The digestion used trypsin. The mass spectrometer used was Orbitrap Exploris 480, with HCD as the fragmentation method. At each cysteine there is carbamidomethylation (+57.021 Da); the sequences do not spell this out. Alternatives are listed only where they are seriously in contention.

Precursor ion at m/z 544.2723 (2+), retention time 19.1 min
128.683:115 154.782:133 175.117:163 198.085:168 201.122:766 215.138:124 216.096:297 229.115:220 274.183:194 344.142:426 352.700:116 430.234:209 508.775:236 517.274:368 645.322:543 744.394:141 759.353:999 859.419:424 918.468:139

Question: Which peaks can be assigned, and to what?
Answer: y1 = 175.117, y4 = 430.234, y5 = 517.274, y6 = 645.322, y7 = 744.394, y8 = 859.419, b2 = 229.115, b3 = 344.142, a2 = 201.122, internal-QS-H2O = 198.085, internal-QS = 216.096

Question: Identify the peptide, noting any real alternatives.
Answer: DIDVQSPSAR, high, 99%